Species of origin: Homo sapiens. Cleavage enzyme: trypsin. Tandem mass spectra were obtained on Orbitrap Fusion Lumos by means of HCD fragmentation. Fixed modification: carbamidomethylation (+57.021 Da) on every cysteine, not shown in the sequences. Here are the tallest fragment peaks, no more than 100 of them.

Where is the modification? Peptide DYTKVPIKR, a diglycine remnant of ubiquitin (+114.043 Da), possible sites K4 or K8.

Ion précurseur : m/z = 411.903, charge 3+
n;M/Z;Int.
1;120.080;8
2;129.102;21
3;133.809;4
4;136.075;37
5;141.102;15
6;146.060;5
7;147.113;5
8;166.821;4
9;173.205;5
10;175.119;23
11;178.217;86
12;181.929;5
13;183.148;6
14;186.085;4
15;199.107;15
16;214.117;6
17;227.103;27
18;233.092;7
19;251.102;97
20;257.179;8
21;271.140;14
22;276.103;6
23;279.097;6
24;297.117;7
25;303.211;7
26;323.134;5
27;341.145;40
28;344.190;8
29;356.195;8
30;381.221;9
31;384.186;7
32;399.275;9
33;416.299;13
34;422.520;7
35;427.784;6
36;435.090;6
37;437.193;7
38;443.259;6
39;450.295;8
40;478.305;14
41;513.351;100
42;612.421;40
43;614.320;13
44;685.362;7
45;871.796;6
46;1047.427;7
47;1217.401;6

The modification is placed on K4, which gives DYTK(gg)VPIKR. Agreement with y3 at 416.299, y4 at 513.351 and y5 at 612.421 is found for K4 but not for K8.

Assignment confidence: firm
Peak identities: 136.075: imm Y; 175.119: y1; 251.102: a2; 257.179: y4 2+; 279.097: b2; 303.211: y2; 399.275: y3-NH3; 416.299: y3; 427.784: y6 2+; 443.259: int(TK(gg)V); 478.305: y7 2+; 513.351: y4; 612.421: y5